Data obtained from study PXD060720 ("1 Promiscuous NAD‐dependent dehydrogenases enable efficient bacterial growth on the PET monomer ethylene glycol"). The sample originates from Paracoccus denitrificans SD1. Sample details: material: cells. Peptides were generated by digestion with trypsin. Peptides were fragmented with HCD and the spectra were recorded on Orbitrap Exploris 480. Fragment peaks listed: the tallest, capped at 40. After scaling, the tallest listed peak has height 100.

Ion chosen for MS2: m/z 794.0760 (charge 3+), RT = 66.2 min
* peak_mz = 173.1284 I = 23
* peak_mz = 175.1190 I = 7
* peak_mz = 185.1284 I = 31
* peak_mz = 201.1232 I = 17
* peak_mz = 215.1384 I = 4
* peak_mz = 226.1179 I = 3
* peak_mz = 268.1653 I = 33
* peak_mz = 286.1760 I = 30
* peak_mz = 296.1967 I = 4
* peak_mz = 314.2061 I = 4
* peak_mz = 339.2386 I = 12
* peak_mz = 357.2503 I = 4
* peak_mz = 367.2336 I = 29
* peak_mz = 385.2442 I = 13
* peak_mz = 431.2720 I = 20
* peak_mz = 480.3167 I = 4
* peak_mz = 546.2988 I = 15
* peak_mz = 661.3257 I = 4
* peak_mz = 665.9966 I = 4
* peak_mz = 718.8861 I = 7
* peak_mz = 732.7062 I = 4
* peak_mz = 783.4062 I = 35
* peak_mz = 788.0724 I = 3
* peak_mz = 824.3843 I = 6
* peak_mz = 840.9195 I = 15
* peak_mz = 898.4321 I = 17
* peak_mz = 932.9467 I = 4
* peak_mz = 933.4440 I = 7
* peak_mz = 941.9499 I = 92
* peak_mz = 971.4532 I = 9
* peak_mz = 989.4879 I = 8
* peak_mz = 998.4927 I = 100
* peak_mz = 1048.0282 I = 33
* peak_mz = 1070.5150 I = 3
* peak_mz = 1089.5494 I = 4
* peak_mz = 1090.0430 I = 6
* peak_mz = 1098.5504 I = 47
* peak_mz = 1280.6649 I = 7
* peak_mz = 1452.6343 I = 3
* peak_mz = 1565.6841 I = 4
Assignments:
| m/z | ion |
|---|---|
| 175.1190 | y1 |
| 431.2720 | y3 |
| 546.2988 | y4 |
| 661.3257 | y5 |
| 824.3843 | y6 |
| 971.4532 | y7 |
| 1280.6649 | y10 |
| 718.8861 | y11^2 |
| 783.4062 | y12^2 |
| 840.9195 | y13^2 |
| 898.4321 | y14^2 |
| 941.9499 | y15^2 |
| 998.4927 | y16^2 |
| 1048.0282 | y17^2 |
| 1098.5504 | y18^2 |
| 732.7062 | y18^3 |
| 185.1284 | b2 |
| 286.1760 | b3 |
| 385.2442 | b4 |
| 932.9467 | y15-18^2 |
| 933.4440 | y15-17^2 |
| 989.4879 | y16-18^2 |
| 1089.5494 | y18-18^2 |
| 1090.0430 | y18-17^2 |
| 268.1653 | b3-18 |
| 367.2336 | b4-18 |
| 480.3167 | b5-18 |
| 357.2503 | a4 |
| 788.0724 | parent-18^3 |
| 173.1284 | int. TV-28 |
| 201.1232 | int. TV |
| 215.1384 | int. LT |
| 296.1967 | int. LTV-18 |
| 314.2061 | int. LTV |
Proposed peptide: ALTVLSDDERPLVFYDDKQR (high)
Elemental formula: C105H166N28O35
Measured neutral mass: 2379.206 Da